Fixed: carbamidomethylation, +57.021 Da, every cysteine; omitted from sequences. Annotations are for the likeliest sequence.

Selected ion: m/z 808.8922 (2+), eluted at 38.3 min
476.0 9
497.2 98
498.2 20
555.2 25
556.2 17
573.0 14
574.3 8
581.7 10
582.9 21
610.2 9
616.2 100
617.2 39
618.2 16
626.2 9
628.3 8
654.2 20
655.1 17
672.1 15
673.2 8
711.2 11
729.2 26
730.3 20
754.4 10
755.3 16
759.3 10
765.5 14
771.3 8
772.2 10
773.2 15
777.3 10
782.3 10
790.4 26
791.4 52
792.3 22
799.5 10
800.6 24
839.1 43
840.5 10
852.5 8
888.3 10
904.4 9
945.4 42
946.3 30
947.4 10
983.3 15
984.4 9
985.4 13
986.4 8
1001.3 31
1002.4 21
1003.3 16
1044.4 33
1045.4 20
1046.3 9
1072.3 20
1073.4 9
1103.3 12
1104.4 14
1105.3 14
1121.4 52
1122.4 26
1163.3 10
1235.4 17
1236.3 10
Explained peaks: 616.2 y5, 945.4 y8, 617.2 y5+i, 1044.4 y9, 1001.3 b9, 946.3 y8+i, 729.2 y6, 555.2 b5-H2O, 1002.4 b9+i, 1045.4 y9+i, 654.2 b6-H2O, 672.1 b6, 983.3 b9-H2O, 573.0 b5, 711.2 y6-H2O, 888.3 b8, 759.3 b7, 984.4 b9-H2O+i, 673.2 b6+i
Best candidate: EETNVVSELPESQR
Confidence in the match: 90%
Modifications: none
Theoretical neutral mass: 1615.7689 Da
Precursor mass error: +0.6 ppm
Backbone bonds with an ion: 5 of 13
Measured neutral mass: 1615.770 Da

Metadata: Protein cleavage by trypsin. Precursors were fragmented using CID. The fragment scans are low resolution (about ±0.5 m/z).